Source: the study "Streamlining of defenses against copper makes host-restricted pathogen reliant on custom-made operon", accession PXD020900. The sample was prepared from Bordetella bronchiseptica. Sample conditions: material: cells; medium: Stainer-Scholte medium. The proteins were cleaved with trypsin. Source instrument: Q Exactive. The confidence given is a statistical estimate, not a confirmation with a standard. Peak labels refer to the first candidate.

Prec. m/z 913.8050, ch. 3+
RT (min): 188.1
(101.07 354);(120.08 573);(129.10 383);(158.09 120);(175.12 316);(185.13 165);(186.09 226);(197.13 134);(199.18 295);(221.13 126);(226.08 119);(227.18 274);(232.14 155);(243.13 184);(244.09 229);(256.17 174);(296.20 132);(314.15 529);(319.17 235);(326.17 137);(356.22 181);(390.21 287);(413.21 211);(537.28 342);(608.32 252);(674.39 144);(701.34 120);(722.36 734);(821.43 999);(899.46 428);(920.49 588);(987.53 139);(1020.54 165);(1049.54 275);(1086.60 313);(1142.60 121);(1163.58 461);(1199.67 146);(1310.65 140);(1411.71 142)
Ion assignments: 175.12 [y1], 232.14 [y2], 319.17 [y3], 390.21 [y4], 537.28 [y5], 608.32 [y6], 722.36 [y7], 821.43 [y8], 920.49 [y9], 1049.54 [y10], 1163.58 [y11], 1310.65 [y12], 1411.71 [y13], 186.09 [b2], 314.15 [b3], 413.21 [b4], 987.53 [b9], 1086.60 [b10], 1199.67 [b11], 158.09 [a2], 197.13 [int PV], 226.08 [int NE-18], 243.13 [int IE], 244.09 [int NE], 296.20 [int PVV], 101.07 [imm. Q], 120.08 [imm. F]
Top candidate: ANQVSYKPVVIETFNEVVNAFASGR
Confidence: 0.99
Modified residues: none
Chemical formula: C123H191N33O38
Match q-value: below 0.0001
Protein's organism: Bordetella bronchiseptica
Precursor neutral mass: 2738.393 Da
Residues whose order the peaks leave open: A1-N2, S5-V9